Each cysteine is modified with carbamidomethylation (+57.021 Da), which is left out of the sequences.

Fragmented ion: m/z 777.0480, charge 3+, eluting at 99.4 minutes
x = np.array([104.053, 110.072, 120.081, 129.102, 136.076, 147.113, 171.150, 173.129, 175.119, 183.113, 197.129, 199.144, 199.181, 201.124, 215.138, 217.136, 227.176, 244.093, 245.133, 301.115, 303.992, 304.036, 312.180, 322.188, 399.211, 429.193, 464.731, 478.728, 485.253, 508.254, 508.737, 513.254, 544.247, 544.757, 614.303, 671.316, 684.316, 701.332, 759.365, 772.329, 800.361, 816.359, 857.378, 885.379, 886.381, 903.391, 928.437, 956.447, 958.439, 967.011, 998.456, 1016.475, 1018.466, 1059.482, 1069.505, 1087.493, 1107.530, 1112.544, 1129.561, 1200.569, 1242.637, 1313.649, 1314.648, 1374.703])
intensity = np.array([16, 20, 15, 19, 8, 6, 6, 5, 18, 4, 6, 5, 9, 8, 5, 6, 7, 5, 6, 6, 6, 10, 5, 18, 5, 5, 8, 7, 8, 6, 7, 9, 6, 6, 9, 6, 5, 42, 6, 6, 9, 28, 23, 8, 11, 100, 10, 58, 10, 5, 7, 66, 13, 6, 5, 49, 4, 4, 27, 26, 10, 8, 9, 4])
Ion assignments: 175.12 is y1 | 312.18 is y2 | 399.21 is y3 | 513.25 is y4 | 614.30 is y5 | 701.33 is y6 | 816.36 is y7 | 903.39 is y8 | 1016.48 is y9 | 508.74 is y9 2+ | 1129.56 is y10 | 1242.64 is y11 | 322.19 is b3 | 485.25 is b4 | 671.32 is b6 | 800.36 is b7 | 857.38 is b8 | 429.19 is b8 2+ | 956.45 is b9 | 478.73 is b9 2+ | 1087.49 is b10 | 544.25 is b10 2+ | 1200.57 is b11 | 1313.65 is b12 | 885.38 is y8-H2O | 998.46 is y9-H2O | 1112.54 is y10-NH3 | 1069.51 is b20-NH3 2+ | 173.13 is internal-LS-CO | 183.11 is internal-LS-H2O | 199.18 is internal-LL-CO | 201.12 is internal-LS | 217.14 is internal-ML-CO | 227.18 is internal-LL | 245.13 is internal-ML | 104.05 is M immonium | 110.07 is H immonium | 136.08 is Y immonium | 1314.65 is b12 isotope
Top hit: LAHYGEEGVMLLLSDSTNSHR
Match probability: 99%
PTMs: none; Chemical formula: C99H157N29O34S; Monoisotopic mass: 2328.1168 Da; Error: +2.3 ppm; Backbone bonds with an ion: 17 of 20; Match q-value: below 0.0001; Organism: Helicobacter cinaedi; Observed mass: 2328.122 Da; Order not fixed by the main ion series: L1-H3, G5-E6

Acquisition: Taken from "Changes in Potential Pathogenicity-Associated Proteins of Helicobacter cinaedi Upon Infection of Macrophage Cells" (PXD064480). Organism of origin: Helicobacter cinaedi CCUG 18818 = ATCC BAA-847. Sample details: strain: ATCC BAA-847. The enzyme used for digestion was trypsin. Acquisition was done on Q Exactive HF.